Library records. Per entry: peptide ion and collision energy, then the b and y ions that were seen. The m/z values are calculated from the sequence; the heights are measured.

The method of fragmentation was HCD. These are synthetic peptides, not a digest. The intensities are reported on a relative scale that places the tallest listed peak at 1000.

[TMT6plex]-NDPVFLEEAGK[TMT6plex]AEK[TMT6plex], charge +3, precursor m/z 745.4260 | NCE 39
m/z 344.213 intensité 200 [b1]
m/z 376.276 intensité 180 [y1]
m/z 459.240 intensité 1000 [b2]
m/z 467.310 intensité 30 [y4 2+]
m/z 495.821 intensité 50 [y5 2+]
m/z 505.318 intensité 70 [y2]
m/z 531.340 intensité 90 [y6 2+]
m/z 556.293 intensité 60 [b3]
m/z 576.355 intensité 110 [y3]
m/z 595.861 intensité 50 [y7 2+]
m/z 655.361 intensité 120 [b4]
m/z 660.382 intensité 30 [y8 2+]
m/z 716.924 intensité 30 [y9 2+]
m/z 790.458 intensité 30 [y10 2+]
m/z 802.430 intensité 90 [b5]
m/z 829.961 intensité 10 [b11 2+]
m/z 888.519 intensité 80 [y12 2+]
m/z 915.514 intensité 20 [b6]
m/z 933.613 intensité 10 [y4]
m/z 990.635 intensité 30 [y5]
m/z 1044.556 intensité 30 [b7]
m/z 1061.672 intensité 20 [y6]
m/z 1173.599 intensité 20 [b8]
m/z 1190.714 intensité 20 [y7]
m/z 1319.757 intensité 20 [y8]

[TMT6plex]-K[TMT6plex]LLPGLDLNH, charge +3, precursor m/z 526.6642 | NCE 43
m/z 156.077 intensité 1000 [y1]
m/z 270.120 intensité 130 [y2]
m/z 294.218 intensité 400 [b1 2+]
m/z 350.760 intensité 640 [b2 2+]
m/z 383.198 intensité 340 [y7 2+]
m/z 407.302 intensité 760 [b3 2+]
m/z 455.828 intensité 30 [b4 2+]
m/z 484.339 intensité 360 [b5 2+]
m/z 496.282 intensité 30 [y9 2+]
m/z 498.231 intensité 10 [y4]
m/z 540.881 intensité 70 [b6 2+]
m/z 587.428 intensité 160 [b1]
m/z 598.394 intensité 590 [b7 2+]
m/z 611.315 intensité 20 [y5]
m/z 654.936 intensité 10 [b8 2+]
m/z 700.512 intensité 120 [b2]
m/z 765.389 intensité 20 [y7]
m/z 813.596 intensité 110 [b3]
m/z 967.670 intensité 30 [b5]
m/z 1195.781 intensité 30 [b7]

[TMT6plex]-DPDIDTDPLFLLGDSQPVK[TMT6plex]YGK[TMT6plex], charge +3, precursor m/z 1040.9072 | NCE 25
m/z 345.197 intensité 580 [b1]
m/z 376.276 intensité 50 [y1]
m/z 433.297 intensité 120 [y2]
m/z 477.313 intensité 30 [y4 2+]
m/z 557.277 intensité 380 [b3]
m/z 575.373 intensité 310 [y6 2+]
m/z 596.361 intensité 120 [y3]
m/z 639.403 intensité 60 [y7 2+]
m/z 670.361 intensité 70 [b4]
m/z 682.919 intensité 1000 [y8 2+]
m/z 740.432 intensité 50 [y9 2+]
m/z 768.943 intensité 120 [y10 2+]
m/z 785.388 intensité 300 [b5]
m/z 825.485 intensité 80 [y11 2+]
m/z 882.027 intensité 60 [y12 2+]
m/z 886.436 intensité 40 [b6]
m/z 953.618 intensité 50 [y4]
m/z 955.561 intensité 40 [y13 2+]
m/z 1001.462 intensité 840 [b7]
m/z 1052.687 intensité 20 [y5]
m/z 1060.630 intensité 980 [y15 2+]
m/z 1118.143 intensité 30 [y16 2+]
m/z 1149.740 intensité 420 [y6]
m/z 1168.667 intensité 350 [y17 2+]
m/z 1211.599 intensité 100 [b9]
m/z 1226.180 intensité 80 [y18 2+]
m/z 1263.181 intensité 110 [b19 2+]
m/z 1277.798 intensité 30 [y7]
m/z 1282.722 intensité 350 [y19 2+]
m/z 1344.712 intensité 80 [b20 2+]
m/z 1358.668 intensité 110 [b10]
m/z 1364.830 intensité 60 [y8]
m/z 1373.223 intensité 40 [b21 2+]
m/z 1388.762 intensité 460 [y21 2+]
m/z 1471.752 intensité 50 [b11]
m/z 1536.879 intensité 120 [y10]
m/z 1584.836 intensité 50 [b12]
m/z 1756.884 intensité 210 [b14]
m/z 1971.975 intensité 40 [b16]

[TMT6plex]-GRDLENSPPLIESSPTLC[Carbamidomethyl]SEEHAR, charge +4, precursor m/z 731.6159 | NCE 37
m/z 175.119 intensité 71 [y1]
m/z 246.156 intensité 43 [y2]
m/z 383.215 intensité 100 [y3]
m/z 400.727 intensité 14 [b5 2+]
m/z 444.685 intensité 43 [y7 2+]
m/z 457.748 intensité 14 [b6 2+]
m/z 501.264 intensité 271 [b7 2+]
m/z 512.258 intensité 86 [y4]
m/z 549.791 intensité 157 [b8 2+]
m/z 551.751 intensité 14 [y9 2+]
m/z 558.320 intensité 57 [b3]
m/z 598.317 intensité 271 [b9 2+]
m/z 600.277 intensité 86 [y10 2+]
m/z 654.859 intensité 1000 [b10 2+]
m/z 711.401 intensité 414 [b11 2+]
m/z 728.332 intensité 214 [y6]
m/z 775.922 intensité 286 [b12 2+]
m/z 800.446 intensité 29 [b5]
m/z 819.438 intensité 129 [b13 2+]
m/z 862.954 intensité 86 [b14 2+]
m/z 888.363 intensité 343 [y7]
m/z 914.489 intensité 14 [b6]
m/z 962.005 intensité 29 [b16 2+]
m/z 1001.447 intensité 186 [y8]
m/z 1018.547 intensité 57 [b17 2+]
m/z 1102.495 intensité 129 [y9]
m/z 1199.547 intensité 243 [y10]
m/z 1286.579 intensité 29 [y11]
m/z 1308.711 intensité 57 [b10]
m/z 1373.611 intensité 29 [y12]
m/z 1502.654 intensité 14 [y13]

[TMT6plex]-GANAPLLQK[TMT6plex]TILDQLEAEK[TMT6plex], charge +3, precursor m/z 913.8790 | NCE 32
m/z 376.276 intensité 250 [y1]
m/z 472.272 intensité 83 [b3]
m/z 505.318 intensité 83 [y2]
m/z 543.309 intensité 250 [b4]
m/z 576.355 intensité 250 [y3]
m/z 676.427 intensité 167 [b9 2+]
m/z 705.398 intensité 167 [y4]
m/z 726.951 intensité 250 [b10 2+]
m/z 783.493 intensité 333 [b11 2+]
m/z 818.482 intensité 83 [y5]
m/z 840.035 intensité 250 [b12 2+]
m/z 897.548 intensité 1000 [b13 2+]
m/z 946.541 intensité 333 [y6]
m/z 961.577 intensité 167 [b14 2+]
m/z 1018.119 intensité 83 [b15 2+]
m/z 1061.568 intensité 83 [y7]
m/z 1082.641 intensité 167 [b16 2+]
m/z 1099.164 intensité 167 [y15 2+]
m/z 1174.652 intensité 83 [y8]
m/z 1182.681 intensité 83 [b18 2+]

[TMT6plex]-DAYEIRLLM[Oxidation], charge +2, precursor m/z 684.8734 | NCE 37
m/z 166.053 intensité 130 [y1]
m/z 279.137 intensité 50 [y2]
m/z 345.197 intensité 400 [b1]
m/z 416.234 intensité 190 [b2]
m/z 489.266 intensité 590 [b6 2+]
m/z 545.808 intensité 210 [b7 2+]
m/z 579.298 intensité 290 [b3]
m/z 602.350 intensité 370 [b8 2+]
m/z 661.407 intensité 90 [y5]
m/z 708.340 intensité 1000 [b4]
m/z 790.449 intensité 10 [y6]
m/z 821.424 intensité 200 [b5]
m/z 953.512 intensité 20 [y7]
m/z 977.525 intensité 20 [b6]
m/z 1024.550 intensité 50 [y8]

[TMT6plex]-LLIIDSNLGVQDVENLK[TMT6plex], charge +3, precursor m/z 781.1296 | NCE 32
m/z 343.254 intensité 188 [b1]
m/z 376.276 intensité 1000 [y1]
m/z 456.338 intensité 125 [b2]
m/z 489.360 intensité 312 [y2]
m/z 537.803 intensité 125 [y7 2+]
m/z 569.422 intensité 250 [b3]
m/z 603.403 intensité 500 [y3]
m/z 682.506 intensité 312 [b4]
m/z 732.445 intensité 750 [y4]
m/z 797.533 intensité 312 [b5]
m/z 831.514 intensité 312 [y5]
m/z 884.565 intensité 125 [b6]
m/z 946.541 intensité 438 [y6]
m/z 998.608 intensité 562 [b7]
m/z 1074.599 intensité 312 [y7]
m/z 1111.692 intensité 375 [b8]
m/z 1168.714 intensité 375 [b9]
m/z 1230.689 intensité 188 [y9]
m/z 1267.782 intensité 188 [b10]

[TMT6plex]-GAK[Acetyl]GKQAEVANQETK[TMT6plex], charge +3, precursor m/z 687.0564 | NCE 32
m/z 357.229 intensité 80 [b5 2+]
m/z 376.276 intensité 600 [y1]
m/z 421.258 intensité 70 [b6 2+]
m/z 456.777 intensité 180 [b7 2+]
m/z 477.323 intensité 940 [y2]
m/z 521.298 intensité 230 [b8 2+]
m/z 570.832 intensité 190 [b9 2+]
m/z 606.366 intensité 1000 [y3]
m/z 663.372 intensité 70 [b11 2+]
m/z 673.859 intensité 90 [y10 2+]
m/z 713.451 intensité 160 [b5]
m/z 734.425 intensité 470 [y4]
m/z 848.468 intensité 580 [y5]
m/z 912.546 intensité 150 [b7]
m/z 919.505 intensité 490 [y6]
m/z 1018.573 intensité 70 [y7]
m/z 1041.589 intensité 140 [b8]
m/z 1140.657 intensité 130 [b9]

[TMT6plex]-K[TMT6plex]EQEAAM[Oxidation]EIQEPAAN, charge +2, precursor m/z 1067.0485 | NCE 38
m/z 133.061 intensité 169 [y1]
m/z 204.098 intensité 270 [y2]
m/z 275.135 intensité 101 [y3]
m/z 372.188 intensité 686 [y4]
m/z 501.230 intensité 22 [y5]
m/z 587.428 intensité 202 [b1]
m/z 631.844 intensité 393 [b7 2+]
m/z 696.366 intensité 1000 [b8 2+]
m/z 716.471 intensité 157 [b2]
m/z 752.908 intensité 315 [b9 2+]
m/z 816.937 intensité 214 [b10 2+]
m/z 844.529 intensité 101 [b3]
m/z 881.458 intensité 101 [b11 2+]
m/z 973.572 intensité 225 [b4]
m/z 1044.609 intensité 191 [b5]
m/z 1115.646 intensité 225 [b6]
m/z 1262.682 intensité 45 [b7]
m/z 1391.724 intensité 79 [b8]
m/z 1504.808 intensité 34 [b9]
m/z 1632.867 intensité 11 [b10]